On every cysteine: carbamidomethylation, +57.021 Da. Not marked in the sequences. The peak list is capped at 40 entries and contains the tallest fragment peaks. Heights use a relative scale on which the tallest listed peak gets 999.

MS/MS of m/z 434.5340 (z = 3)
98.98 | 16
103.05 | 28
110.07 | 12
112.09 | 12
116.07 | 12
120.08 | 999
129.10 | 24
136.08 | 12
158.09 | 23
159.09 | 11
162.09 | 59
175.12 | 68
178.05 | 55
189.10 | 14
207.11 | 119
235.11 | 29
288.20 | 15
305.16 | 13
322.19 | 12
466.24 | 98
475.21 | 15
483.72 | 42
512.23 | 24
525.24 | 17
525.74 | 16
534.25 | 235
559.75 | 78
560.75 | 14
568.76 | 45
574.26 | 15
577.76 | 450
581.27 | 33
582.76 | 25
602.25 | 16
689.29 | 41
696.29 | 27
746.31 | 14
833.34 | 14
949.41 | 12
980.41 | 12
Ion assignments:
* 112.09 = imm. R-17
* 120.08 = imm. F
* 158.09 = y1-17
* 175.12 = y1
* 207.11 = a2
* 235.11 = b2
* 305.16 = y2-17
* 322.19 = y2
* 466.24 = y4
* 475.21 = y8-17^2+
* 483.72 = y8^2+
* 525.24 = y9-18^2+
* 525.74 = y9-17^2+
* 534.25 = y9^2+
* 568.76 = y10-18^2+
* 577.76 = y10^2+
* 581.27 = y5
* 696.29 = y6
* 949.41 = y8-17
* 980.41 = b9
Top hit: FSTNRDDGSFR
ID confidence: 99%
Modified residues: none | Calculated mass: 1300.5796 Da | Precursor error: +0.4 ppm | Bonds covered: 8 of 10 | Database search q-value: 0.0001 | Neutral mass: 1300.580 Da | Order taken from the database: N4-R5, G8-S9

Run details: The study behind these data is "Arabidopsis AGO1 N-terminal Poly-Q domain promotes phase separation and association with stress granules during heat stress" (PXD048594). Sample: Arabidopsis thaliana. Experimental condition: material: seedlings, GFP immunoprecipitate. Proteolysis was carried out with trypsin. Which instrument? Q Exactive Plus.